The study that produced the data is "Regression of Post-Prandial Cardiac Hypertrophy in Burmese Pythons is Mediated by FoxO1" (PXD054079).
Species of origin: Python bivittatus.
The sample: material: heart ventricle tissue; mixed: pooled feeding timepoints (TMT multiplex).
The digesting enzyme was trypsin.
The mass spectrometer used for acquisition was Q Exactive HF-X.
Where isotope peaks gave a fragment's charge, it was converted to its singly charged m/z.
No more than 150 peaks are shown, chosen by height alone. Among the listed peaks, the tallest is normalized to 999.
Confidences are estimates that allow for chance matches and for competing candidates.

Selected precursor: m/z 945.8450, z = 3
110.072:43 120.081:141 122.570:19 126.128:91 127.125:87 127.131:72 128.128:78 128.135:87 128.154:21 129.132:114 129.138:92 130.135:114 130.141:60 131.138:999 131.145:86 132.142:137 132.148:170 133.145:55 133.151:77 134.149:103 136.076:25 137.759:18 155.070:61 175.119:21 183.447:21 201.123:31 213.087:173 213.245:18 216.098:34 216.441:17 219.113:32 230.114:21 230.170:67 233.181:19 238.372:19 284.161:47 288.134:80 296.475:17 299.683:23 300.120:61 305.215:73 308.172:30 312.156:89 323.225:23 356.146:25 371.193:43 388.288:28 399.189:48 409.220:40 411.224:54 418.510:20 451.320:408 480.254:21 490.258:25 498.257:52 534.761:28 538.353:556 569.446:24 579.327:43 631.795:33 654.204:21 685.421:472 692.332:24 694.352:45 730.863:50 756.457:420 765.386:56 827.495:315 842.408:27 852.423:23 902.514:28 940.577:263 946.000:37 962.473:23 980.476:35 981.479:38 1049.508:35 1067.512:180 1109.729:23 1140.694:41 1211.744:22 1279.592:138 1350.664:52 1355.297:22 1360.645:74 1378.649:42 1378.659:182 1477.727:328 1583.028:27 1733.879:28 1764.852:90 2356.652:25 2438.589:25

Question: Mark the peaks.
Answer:
* 451.320 = y1
* 538.353 = y2
* 685.421 = y3
* 756.457 = y4
* 827.495 = y5
* 940.577 = y6
* 1140.694 = y8
* 308.172 = b3
* 409.220 = b4
* 480.254 = b5
* 579.327 = b6
* 694.352 = b7
* 765.386 = b8
* 852.423 = b9
* 980.476 = b10
* 1067.512 = b11
* 1279.592 = b13
* 1378.659 = b14
* 1477.727 = b15
* 962.473 = b10-18
* 1049.508 = b11-18
* 1360.645 = b14-18
* 1764.852 = b18-18
* 1350.664 = a14
* 201.123 = internal SI
* 213.087 = internal PD
* 216.098 = internal SQ
* 219.113 = internal FA
* 300.120 = internal SPD
* 312.156 = internal PDV
* 399.189 = internal SPDV
* 411.224 = internal PDVV
* 110.072 = imm(H)
* 120.081 = imm(F)
* 305.215 = cleaved tag
* 126.128 = reporter ion
* 127.125 = reporter ion
* 127.131 = reporter ion
* 128.128 = reporter ion
* 128.135 = reporter ion
* 129.132 = reporter ion
* 129.138 = reporter ion
* 130.135 = reporter ion
* 130.141 = reporter ion
* 131.138 = reporter ion
* 131.145 = reporter ion
* 132.142 = reporter ion
* 132.148 = reporter ion
* 133.145 = reporter ion
* 133.151 = reporter ion
* 134.149 = reporter ion
* 981.479 = b10 iso1

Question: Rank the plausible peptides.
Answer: GIHTAVDASQSPDVVFASILAAFSK[+304.2071]
Assignment confidence: confident, 99%

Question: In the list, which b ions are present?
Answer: b3, b4, b5, b6, b7, b8, b9, b10, b11, b13, b14 and b15.